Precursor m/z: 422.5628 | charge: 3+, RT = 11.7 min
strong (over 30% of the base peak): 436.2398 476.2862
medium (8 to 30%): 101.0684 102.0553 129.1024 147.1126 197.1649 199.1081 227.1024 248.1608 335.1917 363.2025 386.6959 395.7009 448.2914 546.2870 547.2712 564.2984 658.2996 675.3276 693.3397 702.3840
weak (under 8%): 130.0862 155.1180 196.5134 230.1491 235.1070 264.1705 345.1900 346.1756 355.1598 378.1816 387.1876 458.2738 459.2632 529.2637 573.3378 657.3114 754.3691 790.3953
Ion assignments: y1+ at 147.1126; y2+ at 248.1608; y3+ at 335.1917; y4+ at 436.2398; y5+ at 564.2984; y6+ at 693.3397; y7+ at 790.3953; y7++ at 395.7009; b3+ at 363.2025; b4+ at 476.2862; b5+ at 573.3378; b6+ at 702.3840; y1-H2O+ at 129.1024; y1-NH3+ at 130.0862; y2-H2O+ at 230.1491; y5-H2O+ at 546.2870; y5-NH3+ at 547.2712; y6-H2O+ at 675.3276; y7-H2O++ at 386.6959; y7-NH3++ at 387.1876; b3-H2O+ at 345.1900; b3-NH3+ at 346.1756; b4-H2O+ at 458.2738; b4-NH3+ at 459.2632; a2+ at 264.1705; a4+ at 448.2914; PE-CO internal at 199.1081; PE internal at 227.1024; YA internal at 235.1070; PEQ internal at 355.1598; Imm-E at 102.0553
Plausible peptides:
1. KYALPEQTSTK (0.99)
Formula: C56H92N14O19 | Cleavages seen: 8 of 10 | Species: Sordaria macrospora | Measured neutral mass: 1264.667 Da

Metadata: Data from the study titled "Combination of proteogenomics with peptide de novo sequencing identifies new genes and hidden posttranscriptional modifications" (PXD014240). Sample origin: Sordaria macrospora. Sample details: strain: R19027 (wild type); genotype: wild type; genome: PRJNA391581; material: mycelium; time: 7 days; medium: BMM liquid medium; method: trypsin digestion, pH 8. Digestion protease: trypsin.